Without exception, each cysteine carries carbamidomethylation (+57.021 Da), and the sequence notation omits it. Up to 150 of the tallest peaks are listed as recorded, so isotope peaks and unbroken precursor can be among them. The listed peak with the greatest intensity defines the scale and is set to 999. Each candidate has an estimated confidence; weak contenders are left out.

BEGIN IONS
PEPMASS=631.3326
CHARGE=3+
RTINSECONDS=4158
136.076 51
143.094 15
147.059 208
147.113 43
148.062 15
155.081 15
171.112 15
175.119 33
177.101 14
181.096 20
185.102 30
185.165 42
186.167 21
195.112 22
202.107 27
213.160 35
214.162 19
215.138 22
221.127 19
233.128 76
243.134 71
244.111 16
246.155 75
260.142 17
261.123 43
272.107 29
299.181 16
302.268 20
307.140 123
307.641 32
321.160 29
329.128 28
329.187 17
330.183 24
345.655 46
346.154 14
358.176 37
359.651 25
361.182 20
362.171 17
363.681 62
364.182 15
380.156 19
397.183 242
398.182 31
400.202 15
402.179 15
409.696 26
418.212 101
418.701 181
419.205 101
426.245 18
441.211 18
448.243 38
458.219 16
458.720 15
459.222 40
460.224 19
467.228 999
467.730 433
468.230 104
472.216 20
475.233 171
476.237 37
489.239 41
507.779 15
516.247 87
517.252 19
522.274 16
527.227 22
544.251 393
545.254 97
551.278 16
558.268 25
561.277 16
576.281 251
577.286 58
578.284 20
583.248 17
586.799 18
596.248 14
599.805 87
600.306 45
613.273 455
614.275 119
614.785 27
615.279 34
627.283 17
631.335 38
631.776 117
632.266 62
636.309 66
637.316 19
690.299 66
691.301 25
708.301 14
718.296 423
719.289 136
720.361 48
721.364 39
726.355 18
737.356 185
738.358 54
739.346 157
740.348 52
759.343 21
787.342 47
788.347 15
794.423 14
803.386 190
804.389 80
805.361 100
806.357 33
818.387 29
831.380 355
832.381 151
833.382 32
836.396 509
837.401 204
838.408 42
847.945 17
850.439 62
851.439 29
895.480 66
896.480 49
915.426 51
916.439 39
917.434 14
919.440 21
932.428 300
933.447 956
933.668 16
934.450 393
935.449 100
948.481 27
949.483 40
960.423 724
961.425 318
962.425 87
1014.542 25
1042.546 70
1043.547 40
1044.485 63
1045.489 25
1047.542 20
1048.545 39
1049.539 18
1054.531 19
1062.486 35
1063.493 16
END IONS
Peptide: TPARPPAFGFITFQDAR
Confidence: 90%
Other possibilities: none found
Modified residues: none; Chemical formula: C88H130N24O23; Theoretical neutral mass: 1890.9741 Da; Error: +1.0 ppm; Bond coverage: 10 of 16; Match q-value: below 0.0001; Taxon: Ectocarpus siliculosus; Neutral mass: 1890.976 Da; Order taken from the database: T1-R4, P5-F8
Peak annotations: 175.119: y1, 246.155: y2, 361.182: y3, 181.096: y3^2, 489.239: y4, 636.309: y5, 737.356: y6, 850.439: y7, 1054.531: y9, 426.245: b4, 895.480: b9, 448.243: b9^2, 1042.546: b10, 472.216: y4-NH3, 171.112: a2, 631.335: p^3, 637.316: y5 13C, 738.358: y6 13C, 851.439: y7 13C, 896.480: b9 13C, 1043.547: b10 13C

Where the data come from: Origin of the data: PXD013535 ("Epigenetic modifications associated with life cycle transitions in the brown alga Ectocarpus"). The biological source of the sample is Ectocarpus siliculosus. Experimental condition: strain: Ec32; material: histones from isolated nuclei; extract: acid-extracted histones, SDS-PAGE gel band, protease digest. Proteins were digested with trypsin. The instrument was Q Exactive HF-X, and the fragmentation method was HCD.